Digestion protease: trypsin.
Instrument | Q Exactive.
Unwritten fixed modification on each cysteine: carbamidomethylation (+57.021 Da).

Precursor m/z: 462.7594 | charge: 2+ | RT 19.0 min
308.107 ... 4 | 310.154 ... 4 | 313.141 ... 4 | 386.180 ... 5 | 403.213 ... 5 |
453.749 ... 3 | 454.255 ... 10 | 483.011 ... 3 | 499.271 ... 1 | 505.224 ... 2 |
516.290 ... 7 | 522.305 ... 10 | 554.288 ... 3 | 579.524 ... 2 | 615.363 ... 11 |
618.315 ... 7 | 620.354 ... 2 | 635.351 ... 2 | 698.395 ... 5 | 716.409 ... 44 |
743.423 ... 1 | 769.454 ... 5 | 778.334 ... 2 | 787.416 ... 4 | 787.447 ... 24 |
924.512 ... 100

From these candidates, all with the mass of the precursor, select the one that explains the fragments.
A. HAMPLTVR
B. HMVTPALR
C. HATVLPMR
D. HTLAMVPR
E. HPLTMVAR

Candidate C. Matched b and y ion counts: 2 for A, 1 for B, 7 for C, 1 for D and 1 for E.

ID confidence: very strong, 99%
Fragment annotation:
310.154: b3
386.180: y3-17
403.213: y3
453.749: prec-18(2+)
499.271: y4-17
516.290: y4
522.305: b5
615.363: y5
698.395: y6-18
716.409: y6
769.454: y7-18
787.447: y7
924.512: prec